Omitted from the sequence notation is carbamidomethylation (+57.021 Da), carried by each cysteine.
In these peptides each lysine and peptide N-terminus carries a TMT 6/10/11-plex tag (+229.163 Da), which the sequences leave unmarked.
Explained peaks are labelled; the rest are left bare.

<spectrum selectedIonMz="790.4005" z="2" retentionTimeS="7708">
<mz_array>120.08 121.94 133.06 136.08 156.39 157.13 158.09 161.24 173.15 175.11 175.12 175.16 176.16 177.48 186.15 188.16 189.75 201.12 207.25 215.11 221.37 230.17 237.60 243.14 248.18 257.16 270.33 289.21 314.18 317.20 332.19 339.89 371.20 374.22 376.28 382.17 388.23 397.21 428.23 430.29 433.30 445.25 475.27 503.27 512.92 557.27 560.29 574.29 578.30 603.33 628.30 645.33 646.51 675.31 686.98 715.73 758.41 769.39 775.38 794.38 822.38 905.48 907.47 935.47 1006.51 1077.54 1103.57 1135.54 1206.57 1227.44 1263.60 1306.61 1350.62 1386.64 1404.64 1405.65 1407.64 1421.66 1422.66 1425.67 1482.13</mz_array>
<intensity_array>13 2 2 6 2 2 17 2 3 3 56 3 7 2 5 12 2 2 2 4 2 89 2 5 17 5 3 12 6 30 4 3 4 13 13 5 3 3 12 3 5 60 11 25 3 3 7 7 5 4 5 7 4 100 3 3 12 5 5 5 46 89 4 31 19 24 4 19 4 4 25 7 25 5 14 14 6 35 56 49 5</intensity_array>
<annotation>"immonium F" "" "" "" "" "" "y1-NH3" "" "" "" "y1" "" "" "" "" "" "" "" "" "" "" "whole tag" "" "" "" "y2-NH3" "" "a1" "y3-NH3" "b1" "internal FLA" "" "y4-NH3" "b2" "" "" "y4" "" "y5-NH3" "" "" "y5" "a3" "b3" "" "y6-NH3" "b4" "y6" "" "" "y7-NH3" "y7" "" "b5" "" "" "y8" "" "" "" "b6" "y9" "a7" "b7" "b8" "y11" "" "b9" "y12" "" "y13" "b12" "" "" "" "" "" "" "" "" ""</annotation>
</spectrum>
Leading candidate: SGEGDFLAEGGGVR
Probability correct: 99%
Modified residues: only the fixed ones
Chemical formula: C64[13C]4H107N18[15N]O24
Theoretical neutral mass: 1578.7841 Da
Mass error: +1.5 ppm
Intensity explained: 67%
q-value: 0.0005
Species: Homo sapiens
Order taken from the database: none

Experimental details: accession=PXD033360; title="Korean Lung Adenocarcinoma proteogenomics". The sample was obtained from Homo sapiens. Proteins were cut into peptides with trypsin. The peptide ions were fragmented by HCD; the mass spectrometer was Q Exactive.